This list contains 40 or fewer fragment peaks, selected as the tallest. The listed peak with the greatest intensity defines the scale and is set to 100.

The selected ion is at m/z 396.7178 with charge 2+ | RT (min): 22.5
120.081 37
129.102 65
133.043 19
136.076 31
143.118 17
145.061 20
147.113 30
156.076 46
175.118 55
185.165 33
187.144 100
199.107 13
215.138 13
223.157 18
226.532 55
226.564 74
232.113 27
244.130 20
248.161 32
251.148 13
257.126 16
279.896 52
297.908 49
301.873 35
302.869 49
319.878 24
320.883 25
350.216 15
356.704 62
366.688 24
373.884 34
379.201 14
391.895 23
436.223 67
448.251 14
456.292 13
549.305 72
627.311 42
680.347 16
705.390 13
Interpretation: SGVIGMTK
Reliability: 99%
Mods: none; Matched intensity: 24%; Bonds covered: 7 of 7; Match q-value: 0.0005; Observed mass: 791.421 Da; Order not shown by the fragments: none
Matched peaks:
y1-H2O: 129.10
b2: 145.06
y1: 147.11
b3: 244.13
y2: 248.16
y3: 379.20
y4: 436.22
y5: 549.31
y7: 705.39

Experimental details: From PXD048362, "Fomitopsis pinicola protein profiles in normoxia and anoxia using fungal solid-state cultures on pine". The sample was prepared from Fomitopsis pinicola. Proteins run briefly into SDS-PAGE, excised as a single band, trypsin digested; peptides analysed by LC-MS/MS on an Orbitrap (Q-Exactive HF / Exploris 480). Digested with trypsin. MS/MS acquired on Orbitrap Exploris 480.